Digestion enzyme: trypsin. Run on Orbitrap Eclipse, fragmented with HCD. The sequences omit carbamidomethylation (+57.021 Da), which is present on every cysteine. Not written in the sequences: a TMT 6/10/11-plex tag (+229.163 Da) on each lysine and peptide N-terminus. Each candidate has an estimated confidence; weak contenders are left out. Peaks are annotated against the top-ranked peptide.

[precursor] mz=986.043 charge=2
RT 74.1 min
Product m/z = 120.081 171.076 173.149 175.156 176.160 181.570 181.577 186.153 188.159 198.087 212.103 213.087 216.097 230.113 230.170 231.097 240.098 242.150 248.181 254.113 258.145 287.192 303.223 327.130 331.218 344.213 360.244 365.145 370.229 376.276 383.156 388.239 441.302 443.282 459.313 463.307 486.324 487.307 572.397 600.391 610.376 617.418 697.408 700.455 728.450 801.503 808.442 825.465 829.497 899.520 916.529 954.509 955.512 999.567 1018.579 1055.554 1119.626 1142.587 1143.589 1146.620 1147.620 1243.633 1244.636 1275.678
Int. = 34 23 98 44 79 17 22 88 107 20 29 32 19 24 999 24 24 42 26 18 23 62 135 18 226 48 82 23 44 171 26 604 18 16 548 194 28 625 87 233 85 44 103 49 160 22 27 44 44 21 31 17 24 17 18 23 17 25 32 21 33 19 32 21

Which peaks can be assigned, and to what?
120.081 immonium F, 198.087 internal QS-H2O, 212.103 internal QT-H2O, 213.087 internal TE-H2O, 216.097 internal QS, 230.113 internal QT, 230.170 whole tag, 231.097 internal TE, 242.150 internal IQ, 303.223 a1, 331.218 b1, 360.244 a2, 370.229 b2-H2O, 376.276 y1, 388.239 b2, 459.313 a3, 463.307 y2, 487.307 b3, 572.397 a4, 600.391 b4, 610.376 y3, 697.408 y4, 700.455 a5, 728.450 b5, 801.503 a6, 808.442 y5-NH3, 825.465 y5, 829.497 b6, 916.529 b7, 954.509 y6, 999.567 b8-H2O, 1055.554 y7, 1142.587 y8, 1143.589 y8 iso1, 1146.620 b9, 1243.633 y9

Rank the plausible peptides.
TGVIQTSTEQSFSK
Estimated confidence: 0.99
Alternative assignments: nothing close

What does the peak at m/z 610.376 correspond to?
The ion observed at m/z 610.376 is y3. It represents the last 3 residues (FSK), charge 1+.

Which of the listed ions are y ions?
y1, y2, y3, y4, y5, y6, y7, y8 and y9.